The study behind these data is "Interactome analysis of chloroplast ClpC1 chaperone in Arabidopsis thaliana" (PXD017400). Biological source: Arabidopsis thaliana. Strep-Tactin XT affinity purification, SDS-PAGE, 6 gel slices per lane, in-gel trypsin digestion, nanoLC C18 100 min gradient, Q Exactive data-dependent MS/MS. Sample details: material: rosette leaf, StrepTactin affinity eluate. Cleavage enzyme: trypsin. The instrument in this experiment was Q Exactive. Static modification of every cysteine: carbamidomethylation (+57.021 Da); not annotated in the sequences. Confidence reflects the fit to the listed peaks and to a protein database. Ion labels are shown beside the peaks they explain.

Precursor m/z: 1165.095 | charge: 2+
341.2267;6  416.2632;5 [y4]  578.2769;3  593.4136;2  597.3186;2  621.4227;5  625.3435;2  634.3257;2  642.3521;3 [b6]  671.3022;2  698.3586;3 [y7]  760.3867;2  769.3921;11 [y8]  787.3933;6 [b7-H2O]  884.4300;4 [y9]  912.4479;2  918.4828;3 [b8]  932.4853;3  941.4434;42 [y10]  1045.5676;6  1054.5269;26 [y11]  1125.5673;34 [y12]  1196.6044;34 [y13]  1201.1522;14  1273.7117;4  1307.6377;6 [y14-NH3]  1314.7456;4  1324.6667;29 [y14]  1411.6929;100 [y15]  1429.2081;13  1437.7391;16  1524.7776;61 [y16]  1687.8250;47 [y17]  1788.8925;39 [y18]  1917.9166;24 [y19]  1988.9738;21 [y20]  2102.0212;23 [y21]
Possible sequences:
- VQLAETYLSQAALGDANAD[Dehydrated]AIGR (0.85)
- anything else (0.15)
Modifications: dehydration on D19
Cleavages seen: 16 of 22
Precursor neutral mass: 2328.175 Da